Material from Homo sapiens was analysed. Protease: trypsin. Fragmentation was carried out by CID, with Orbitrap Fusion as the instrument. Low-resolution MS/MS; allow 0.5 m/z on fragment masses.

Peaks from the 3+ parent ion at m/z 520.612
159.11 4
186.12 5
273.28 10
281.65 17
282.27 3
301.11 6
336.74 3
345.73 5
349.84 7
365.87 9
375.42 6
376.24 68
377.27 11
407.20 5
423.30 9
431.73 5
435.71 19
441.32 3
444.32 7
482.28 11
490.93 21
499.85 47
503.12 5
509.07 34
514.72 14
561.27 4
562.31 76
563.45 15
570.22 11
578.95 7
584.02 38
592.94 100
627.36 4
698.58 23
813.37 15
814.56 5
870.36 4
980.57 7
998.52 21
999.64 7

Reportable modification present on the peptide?
Yes, namely a TMT 6/10/11-plex tag on the N-terminus and a TMT 6/10/11-plex tag on K10.

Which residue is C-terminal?
It is lysine (K).

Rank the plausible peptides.
[+229.1629]-PNEGADGQWK[+229.1629]
Probability correct: 0.99

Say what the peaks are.
376.24 y1, 562.31 y2, 281.65 y2^2, 345.73 y3^2, 431.73 y5^2, 441.32 b2, 570.22 b3, 627.36 b4, 349.84 b5^2, 813.37 b6, 407.20 b6^2, 870.36 b7, 435.71 b7^2, 998.52 b8, 499.85 b8^2, 592.94 b9^2, 490.93 b8-18^2, 584.02 b9-18^2, 514.72 precursor-18^3, 159.11 immonium W, 377.27 y1 isotope, 563.45 y2 isotope, 814.56 b6 isotope, 999.64 b8 isotope